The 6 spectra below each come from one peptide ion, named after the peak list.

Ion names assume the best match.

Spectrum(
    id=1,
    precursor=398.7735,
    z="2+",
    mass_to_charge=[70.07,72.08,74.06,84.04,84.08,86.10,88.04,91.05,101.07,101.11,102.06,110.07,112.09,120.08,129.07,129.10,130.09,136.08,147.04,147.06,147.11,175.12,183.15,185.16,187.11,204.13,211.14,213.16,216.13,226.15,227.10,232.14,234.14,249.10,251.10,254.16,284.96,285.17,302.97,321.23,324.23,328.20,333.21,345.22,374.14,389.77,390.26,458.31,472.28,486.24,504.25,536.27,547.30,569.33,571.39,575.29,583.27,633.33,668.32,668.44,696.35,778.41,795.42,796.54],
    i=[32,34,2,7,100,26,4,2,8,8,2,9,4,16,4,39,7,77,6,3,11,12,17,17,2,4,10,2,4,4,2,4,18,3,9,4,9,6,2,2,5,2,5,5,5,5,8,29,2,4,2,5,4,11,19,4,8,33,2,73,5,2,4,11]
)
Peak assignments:
  175.12 y1 +R
  232.14 y2 +G
  345.22 y3 +I
  458.31 y4 +I
  571.39 y5 +I
  668.44 y6 +P
  226.15 b2 +KP
  328.20 y3-NH3
  321.23 b3-H2O
  101.11 a1
  389.77 p-H2O(2+)
  390.26 p-NH3(2+)
  796.54 p
  324.23 int(PII)
  70.07 imm. P
  84.08 imm. K-NH3
  86.10 imm. L/I
  112.09 imm. R-NH3
Candidate sequences:
1. KPIIIGR (0.99)
Modified residues: none | Protein match: Isocitrate dehydrogenase [NADP] (BJF96_g7104, A0A2J8E5U6) | Measured neutral mass: 795.532 Da

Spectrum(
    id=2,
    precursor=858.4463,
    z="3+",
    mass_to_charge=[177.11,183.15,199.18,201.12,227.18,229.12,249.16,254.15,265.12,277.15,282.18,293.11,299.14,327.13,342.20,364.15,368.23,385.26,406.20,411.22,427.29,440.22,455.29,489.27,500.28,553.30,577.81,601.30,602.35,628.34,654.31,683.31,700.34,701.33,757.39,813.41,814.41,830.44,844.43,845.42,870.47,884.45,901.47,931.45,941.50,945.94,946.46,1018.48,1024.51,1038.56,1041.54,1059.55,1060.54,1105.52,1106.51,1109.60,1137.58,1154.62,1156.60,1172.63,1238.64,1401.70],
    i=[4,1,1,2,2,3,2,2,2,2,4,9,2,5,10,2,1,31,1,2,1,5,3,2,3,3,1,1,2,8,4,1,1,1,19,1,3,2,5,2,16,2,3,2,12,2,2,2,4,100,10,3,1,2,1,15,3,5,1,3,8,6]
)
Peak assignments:
  385.26 y3 +PIR
  500.28 y4 +D
  628.34 y5 +Q
  757.39 y6 +E
  870.47 y7 +I
  941.50 y8 +A
  1038.56 y9 +P
  1109.60 y10 +A
  1238.64 y11 +E
  1401.70 y12 +Y
  229.12 b2 +LD
  342.20 b3 +I
  455.29 b4 +L
  602.35 b5 +F
  830.44 b7 +NN
  901.47 b8 +A
  1059.55 b10 +GT
  1172.63 b11 +L
  368.23 y3-NH3
  813.41 b7-NH3
  884.45 b8-NH3
  1041.54 b10-H2O
  1154.62 b11-H2O
  201.12 a2
  427.29 a4
  199.18 int(IL-CO)
  227.18 int(IL)
  249.16 int(LY-CO)
  265.12 int(YE-CO)
  277.15 int(LY)
  282.18 int(PAI)
  293.11 int(YE)
  364.15 int(YEA)
  406.20 int(LYE)
  411.22 int(PAIE)
  489.27 int(DILF)
  654.31 int(PAIEQD)
Candidate sequences:
1. LDILFNNAGTLYEAPAIEQDPIR (0.99)
Modified residues: none | Protein match: Oxidoreductase (BJF96_g9794, A0AA44WD58) | Measured neutral mass: 2572.317 Da

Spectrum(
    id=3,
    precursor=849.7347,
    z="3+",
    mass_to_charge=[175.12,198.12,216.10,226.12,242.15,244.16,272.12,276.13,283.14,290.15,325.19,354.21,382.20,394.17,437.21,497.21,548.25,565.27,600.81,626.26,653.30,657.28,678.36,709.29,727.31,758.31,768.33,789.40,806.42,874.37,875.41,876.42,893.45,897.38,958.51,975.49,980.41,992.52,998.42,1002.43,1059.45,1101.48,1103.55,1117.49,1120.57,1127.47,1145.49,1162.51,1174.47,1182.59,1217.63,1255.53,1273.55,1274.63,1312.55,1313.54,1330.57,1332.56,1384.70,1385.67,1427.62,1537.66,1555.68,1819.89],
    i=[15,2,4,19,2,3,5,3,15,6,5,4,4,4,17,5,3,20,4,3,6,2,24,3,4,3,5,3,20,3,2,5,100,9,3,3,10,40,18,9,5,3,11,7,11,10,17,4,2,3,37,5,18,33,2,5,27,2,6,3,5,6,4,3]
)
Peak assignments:
  175.12 y1 +R
  290.15 y2 +D
  437.21 y3 +F
  565.27 y4 +Q
  283.14 y4(2+)
  678.36 y5 +L
  806.42 y6 +Q
  893.45 y7 +S
  992.52 y8 +V
  1120.57 y9 +Q
  1217.63 y10 +P
  272.12 b3 +VGD
  653.30 b6 +PFH
  768.33 b7 +D
  897.38 b8 +E
  998.42 b9 +T
  1145.49 b10 +F
  1273.55 b11 +Q
  1330.57 b12 +G
  1427.62 b13 +P
  1555.68 b14 +Q
  548.25 y4-NH3
  876.42 y7-NH3
  975.49 y8-NH3
  1103.55 y9-NH3
  600.81 y10-NH3(2+)
  1384.70 y12-H2O
  980.41 b9-H2O
  1127.47 b10-H2O
  1255.53 b11-H2O
  1312.55 b12-H2O
  1313.54 b12-NH3
  1537.66 b14-H2O
  198.12 int(PQ-CO)
  216.10 int(SQ)
  226.12 int(PQ)
  242.15 int(QL)
  276.13 int(FQ)
  325.19 int(PQV)
  497.21 int(DPFH)
  626.26 int(PFHDE)
  727.31 int(PFHDET)
Candidate sequences:
1. VGDPFHDETFQGPQVSQLQFDR (0.99)
Modified residues: none | Protein match: Aldehyde dehydrogenase (BJF96_g7982, A0A2J8BVM0) | Measured neutral mass: 2546.182 Da

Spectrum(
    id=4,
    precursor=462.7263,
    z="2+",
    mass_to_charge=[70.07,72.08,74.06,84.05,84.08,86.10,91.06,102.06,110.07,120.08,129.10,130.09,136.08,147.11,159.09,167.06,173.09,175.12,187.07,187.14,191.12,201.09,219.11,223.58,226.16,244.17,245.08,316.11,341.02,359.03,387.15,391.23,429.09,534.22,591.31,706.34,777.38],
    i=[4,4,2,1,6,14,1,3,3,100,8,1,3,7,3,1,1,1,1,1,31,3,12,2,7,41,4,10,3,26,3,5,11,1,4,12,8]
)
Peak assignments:
  147.11 y1 +K
  244.17 y2 +P
  391.23 y3 +F
  591.31 y5 +EA
  706.34 y6 +D
  777.38 y7 +A
  219.11 b2 +FA
  534.22 b5 +DEA
  129.10 y1-H2O
  130.09 y1-NH3
  226.16 y2-H2O
  191.12 a2
  173.09 int(EA-CO)
  187.07 int(AD)
  201.09 int(EA)
  245.08 int(DE)
  316.11 int(ADE)
  387.15 int(ADEA)
  70.07 imm. P
  84.05 imm. E-H2O
  84.08 imm. K-NH3
  102.06 imm. E
  120.08 imm. F
Candidate sequences:
1. FADEAFPK (0.99)
Modified residues: none | Measured neutral mass: 923.438 Da

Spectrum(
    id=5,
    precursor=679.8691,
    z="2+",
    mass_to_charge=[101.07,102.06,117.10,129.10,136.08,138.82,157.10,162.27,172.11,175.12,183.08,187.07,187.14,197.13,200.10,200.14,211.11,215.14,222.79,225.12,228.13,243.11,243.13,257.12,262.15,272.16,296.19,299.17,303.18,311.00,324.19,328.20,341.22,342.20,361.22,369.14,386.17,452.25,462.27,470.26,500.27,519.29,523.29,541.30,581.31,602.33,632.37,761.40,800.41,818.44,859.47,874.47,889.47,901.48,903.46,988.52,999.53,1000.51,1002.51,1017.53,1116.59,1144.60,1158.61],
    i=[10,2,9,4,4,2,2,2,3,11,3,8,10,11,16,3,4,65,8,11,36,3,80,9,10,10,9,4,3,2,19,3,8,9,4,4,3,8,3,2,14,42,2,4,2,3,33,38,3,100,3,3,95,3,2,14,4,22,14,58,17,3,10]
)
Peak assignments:
  175.12 y1 +R
  262.15 y2 +S
  361.22 y3 +V
  462.27 y4 +T
  519.29 y5 +G
  632.37 y6 +I
  818.44 y8 +GE
  889.47 y9 +A
  1017.53 y10 +Q
  1116.59 y11 +V
  243.13 b2 +EL
  342.20 b3 +V
  470.26 b4 +Q
  541.30 b5 +A
  999.53 y10-H2O
  1000.51 y10-NH3
  500.27 y10-H2O(2+)
  225.12 b2-H2O
  324.19 b3-H2O
  452.25 b4-H2O
  523.29 b5-H2O
  102.06 a1
  215.14 a2
  172.11 int(QA-CO)
  187.07 int(GE)
  200.10 int(QA)
  200.14 int(VQ-CO)
  228.13 int(VQ)
  257.12 int(QAG)
  272.16 int(IGT)
  299.17 int(VQA)
  341.22 int(LVQ)
  386.17 int(QAGE)
  101.07 imm. Q
Candidate sequences:
1. ELVQAGEIGTVSR (0.99)
Modified residues: none | Measured neutral mass: 1357.724 Da

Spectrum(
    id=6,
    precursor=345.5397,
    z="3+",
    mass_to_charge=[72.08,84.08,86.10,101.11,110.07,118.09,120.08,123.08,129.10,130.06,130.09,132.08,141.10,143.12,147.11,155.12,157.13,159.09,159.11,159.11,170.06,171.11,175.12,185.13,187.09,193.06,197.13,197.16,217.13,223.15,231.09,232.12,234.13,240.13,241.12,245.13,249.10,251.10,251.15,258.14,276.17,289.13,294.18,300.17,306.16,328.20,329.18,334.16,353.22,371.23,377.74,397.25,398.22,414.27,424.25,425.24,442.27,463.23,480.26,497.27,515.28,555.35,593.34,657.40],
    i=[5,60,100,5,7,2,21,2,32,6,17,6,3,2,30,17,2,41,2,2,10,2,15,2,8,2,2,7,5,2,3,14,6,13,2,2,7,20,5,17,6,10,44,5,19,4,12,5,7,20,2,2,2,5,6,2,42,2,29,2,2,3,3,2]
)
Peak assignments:
  147.11 y1 +K
  294.18 y2 +F
  480.26 y3 +W
  593.34 y4 +L
  258.14 b2 +KE
  371.23 b3 +I
  442.27 b4 +A
  555.35 b5 +L
  129.10 y1-H2O
  130.09 y1-NH3
  276.17 y2-H2O
  463.23 y3-NH3
  232.12 y3-NH3(2+)
  240.13 b2-H2O
  241.12 b2-NH3
  353.22 b3-H2O
  424.25 b4-H2O
  425.24 b4-NH3
  101.11 a1
  414.27 a4
  157.13 int(IA-CO)
  185.13 int(IA)
  300.17 int(LW)
  306.16 int(WF-CO)
  334.16 int(WF)
  84.08 imm. K-NH3
  86.10 imm. L/I
  120.08 imm. F
  159.09 imm. W
Candidate sequences:
1. KEIALWFK (0.99)
Modified residues: none | Measured neutral mass: 1033.597 Da

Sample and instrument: Sample species: Verticillium dahliae JR2. The enzyme used for digestion was trypsin. Tandem mass spectra were obtained on Q Exactive HF. Note that fragments of known charge are reported as if singly charged.